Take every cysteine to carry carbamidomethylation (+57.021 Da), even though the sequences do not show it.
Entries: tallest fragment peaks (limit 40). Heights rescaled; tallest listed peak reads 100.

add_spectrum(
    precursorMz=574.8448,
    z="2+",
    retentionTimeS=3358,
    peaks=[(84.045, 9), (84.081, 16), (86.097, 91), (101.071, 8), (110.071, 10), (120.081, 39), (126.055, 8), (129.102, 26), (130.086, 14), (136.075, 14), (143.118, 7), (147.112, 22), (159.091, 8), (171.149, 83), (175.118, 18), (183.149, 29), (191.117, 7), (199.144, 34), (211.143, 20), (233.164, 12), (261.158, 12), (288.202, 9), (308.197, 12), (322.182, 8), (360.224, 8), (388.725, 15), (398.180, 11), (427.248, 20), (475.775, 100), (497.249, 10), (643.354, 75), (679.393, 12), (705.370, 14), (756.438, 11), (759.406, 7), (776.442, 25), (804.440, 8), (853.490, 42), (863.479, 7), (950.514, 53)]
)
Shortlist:
1. VVPPLPWNVK: 99%
PTMs: none | Precursor mass error: -0.3 ppm | Taxon: Phaeodactylum tricornutum | Precursor neutral mass: 1147.675 Da | Order not fixed by the main ion series: P6-W7, N8-V9
Fragment ions: 84.081 = imm. K-NH3 | 86.097 = imm. L/I | 129.102 = y1-H2O | 130.086 = y1-NH3 | 147.112 = y1 | 159.091 = imm. W | 171.149 = a2 | 183.149 = internal-PL-CO | 199.144 = b2 | 211.143 = internal-PL | 308.197 = internal-PPL | 322.182 = y5++ | 360.224 = y3 | 398.180 = internal-PWN | 427.248 = y7++ | 475.775 = y8++ | 497.249 = internal-PWNV | 643.354 = y5 | 705.370 = internal-PPLPWN | 756.438 = y6 | 853.490 = y7

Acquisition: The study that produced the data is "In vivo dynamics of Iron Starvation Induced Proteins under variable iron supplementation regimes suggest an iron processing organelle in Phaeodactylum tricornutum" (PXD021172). Origin (species): Phaeodactylum tricornutum. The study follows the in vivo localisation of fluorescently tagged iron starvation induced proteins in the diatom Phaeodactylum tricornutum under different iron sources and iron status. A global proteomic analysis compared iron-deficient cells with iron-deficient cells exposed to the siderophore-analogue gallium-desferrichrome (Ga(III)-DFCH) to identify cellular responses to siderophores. Cells grown in Mf medium, then 3 days iron-deficient ± 1 µM Ga(III)-DFCH; sonication with digitonin, acetone precipitation, trypsin digestion, ZipTip desalting; nanoLC C18 50 cm, 2 h gradient, Q Exactive Plus, HCD Top20 DDA. Experimental condition: material: cells. Digestion protease: trypsin. The data come from Q Exactive Plus.